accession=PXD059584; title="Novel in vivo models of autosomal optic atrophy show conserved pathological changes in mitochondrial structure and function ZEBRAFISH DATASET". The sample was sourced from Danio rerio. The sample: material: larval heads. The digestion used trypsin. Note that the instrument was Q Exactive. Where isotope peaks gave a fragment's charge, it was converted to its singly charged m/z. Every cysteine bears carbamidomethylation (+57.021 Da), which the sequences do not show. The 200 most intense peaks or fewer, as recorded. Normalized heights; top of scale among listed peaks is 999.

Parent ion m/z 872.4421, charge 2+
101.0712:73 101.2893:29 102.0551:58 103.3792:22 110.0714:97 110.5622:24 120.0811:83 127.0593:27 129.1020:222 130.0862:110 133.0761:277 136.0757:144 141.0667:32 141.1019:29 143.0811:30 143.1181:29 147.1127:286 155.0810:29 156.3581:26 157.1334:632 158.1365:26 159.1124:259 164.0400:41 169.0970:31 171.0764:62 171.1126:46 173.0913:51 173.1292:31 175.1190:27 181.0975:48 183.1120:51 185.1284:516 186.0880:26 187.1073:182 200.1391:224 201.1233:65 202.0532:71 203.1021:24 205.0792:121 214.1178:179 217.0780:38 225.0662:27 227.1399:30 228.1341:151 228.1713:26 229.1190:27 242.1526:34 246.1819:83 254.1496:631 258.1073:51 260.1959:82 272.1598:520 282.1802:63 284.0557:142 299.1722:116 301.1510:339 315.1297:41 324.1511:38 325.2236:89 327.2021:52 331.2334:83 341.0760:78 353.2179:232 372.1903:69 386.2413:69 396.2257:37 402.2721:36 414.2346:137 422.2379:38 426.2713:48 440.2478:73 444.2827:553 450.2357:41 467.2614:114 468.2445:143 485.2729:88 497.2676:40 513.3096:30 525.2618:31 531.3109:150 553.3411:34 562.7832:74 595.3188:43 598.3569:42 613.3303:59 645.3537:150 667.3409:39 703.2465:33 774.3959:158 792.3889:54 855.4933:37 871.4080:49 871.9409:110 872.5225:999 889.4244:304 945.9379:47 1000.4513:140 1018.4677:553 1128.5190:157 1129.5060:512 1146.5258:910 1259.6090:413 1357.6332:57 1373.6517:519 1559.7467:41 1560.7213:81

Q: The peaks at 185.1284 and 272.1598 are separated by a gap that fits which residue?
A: With a residue mass of 87.0320, serine (S) matches the gap of 87.0314.

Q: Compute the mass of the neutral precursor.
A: Neutral mass = 2 × (m/z − 1.00728) = 1742.870 Da.

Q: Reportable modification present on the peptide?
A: Modifications to report: none.

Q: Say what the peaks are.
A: 1146.5258 y10, 157.1334 a2, 254.1496 b3-H2O, 444.2827 y4, 1018.4677 y9, 272.1598 b3, 1373.6517 y12, 185.1284 b2, 1129.5060 y10-NH3, 1259.6090 y11, 301.1510 SVN internal, 889.4244 y8, 147.1127 y1, 159.1124 SV-CO internal, 353.2179 b4-H2O, 200.1391 NI-CO internal, 129.1020 y1-H2O, 187.1073 SV internal, 214.1178 VN internal, 774.3959 y7, 1128.5190 y10-H2O, 228.1341 NI internal, 531.3109 y5, 645.3537 y6, 468.2445 b5-NH3, 1000.4513 y9-H2O, 414.2346 ISVN internal, 467.2614 b5-H2O, 130.0862 y1-NH3, 485.2729 b5, 246.1819 y2, 101.0712 Imm-Q, 201.1233 IS internal, 102.0551 Imm-E, 327.2021 VNI internal, 258.1073 QE internal, 183.1120 IS-H2O internal, 426.2713 y4-H2O, 598.3569 b6, 1559.7467 y14, 169.0970 SV-H2O internal, 173.1292 IS-CO internal, 513.3096 y5-H2O, 158.1365 a2 iso1, 228.1713 y2-H2O

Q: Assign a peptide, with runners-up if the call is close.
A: AISVNIQEDENSPTVK, almost certain, 99%

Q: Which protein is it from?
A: Titin isoform X1 (ttn.1, A0AC58GHJ4), residues 9662 to 9677.